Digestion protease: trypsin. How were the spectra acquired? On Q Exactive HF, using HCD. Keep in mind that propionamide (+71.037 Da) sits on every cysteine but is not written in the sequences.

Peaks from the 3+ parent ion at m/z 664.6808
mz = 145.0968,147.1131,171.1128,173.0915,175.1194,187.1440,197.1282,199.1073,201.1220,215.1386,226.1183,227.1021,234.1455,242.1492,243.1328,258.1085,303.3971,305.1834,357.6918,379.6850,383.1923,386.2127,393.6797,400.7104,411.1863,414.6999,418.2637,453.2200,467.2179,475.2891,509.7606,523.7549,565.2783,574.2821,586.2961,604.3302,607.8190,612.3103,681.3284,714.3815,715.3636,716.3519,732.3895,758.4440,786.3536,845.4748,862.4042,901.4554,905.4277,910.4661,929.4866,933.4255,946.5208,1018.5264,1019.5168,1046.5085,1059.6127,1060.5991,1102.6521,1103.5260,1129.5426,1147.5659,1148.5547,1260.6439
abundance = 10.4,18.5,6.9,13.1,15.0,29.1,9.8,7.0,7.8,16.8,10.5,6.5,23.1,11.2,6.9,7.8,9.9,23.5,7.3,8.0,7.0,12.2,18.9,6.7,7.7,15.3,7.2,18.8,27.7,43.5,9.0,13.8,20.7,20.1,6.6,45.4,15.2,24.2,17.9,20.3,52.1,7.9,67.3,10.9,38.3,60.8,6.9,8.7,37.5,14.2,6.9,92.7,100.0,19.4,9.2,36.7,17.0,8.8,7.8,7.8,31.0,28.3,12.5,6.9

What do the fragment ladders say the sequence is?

With m/z 664.6808 and charge 3+, the precursor has a neutral mass of 1991.021 Da.

y series, C-terminal residue first, counted from water plus a proton (19.018):
y1 147.1131: +128.0953 = K
y2 234.1455: +87.0324 = S
y3 305.1834: +71.0379 = A
y4 418.2637: +113.0803 = L/I
y5 475.2891: +57.0254 = G
y6 604.3302: +129.0411 = E
y7 732.3895: +128.0593 = Q
y8 845.4748: +113.0853 = L/I
y9 946.5208: +101.0460 = T
y10 1059.6127: +113.0919 = L/I
Beyond the last y ion, up to the whole peptide (MH+): 932.42 = a gap, left open

Reading from the N-terminal end, the b series starts at a proton (1.007):
b2 173.0915: +172.0842 = tentatively A + T, order unknown
b4 386.2127: +213.1212 = tentatively G + R, or N + V, order unknown
b6 612.3103: +226.0976 = tentatively E + P, order unknown
b7 786.3536: +174.0433 = C(+71.04)
b8 933.4255: +147.0719 = F
b9 1046.5085: +113.0830 = L/I
b10 1147.5659: +101.0574 = T
b11 1260.6439: +113.0780 = L/I

Putting the steps together: <172.0842><213.1212><226.0976>CFLTLQEGLASK. This is not a full sequence. I and L are not distinguished.

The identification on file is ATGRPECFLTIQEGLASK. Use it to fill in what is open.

- AT: calculated 172.085, observed 172.0842
- GR: calculated 213.123, observed 213.1212
- PE: calculated 226.095, observed 226.0976
Whole peptide: calculated 1991.015 Da, measured 1991.021.

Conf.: high
Assignments: y1 = 147.1131, y2 = 234.1455, y3 = 305.1834, y4 = 418.2637, y5 = 475.2891, y6 = 604.3302, y7 = 732.3895, y8 = 845.4748, y9 = 946.5208, y10 = 1059.6127, y16^2 = 910.4661, b2 = 173.0915, b4 = 386.2127, b6 = 612.3103, b7 = 786.3536, b7^2 = 393.6797, b8 = 933.4255, b8^2 = 467.2179, b9 = 1046.5085, b9^2 = 523.7549, b10 = 1147.5659, b10^2 = 574.2821, b11 = 1260.6439, y4-NH3^2 = 201.1220, y7-H2O = 714.3815, y7-NH3 = 715.3636, y7-H2O^2 = 357.6918, y9-NH3 = 929.4866, y16-H2O^2 = 901.4554, b10-H2O = 1129.5426, b10-H2O^2 = 565.2783, a2 = 145.0968, a8 = 905.4277, internal GL = 171.1128, internal LT-CO = 187.1440, internal LT-H2O = 197.1282, internal PE-CO = 199.1073, internal LT = 215.1386, internal PE = 227.1021, internal IQ = 242.1492, internal QE = 258.1085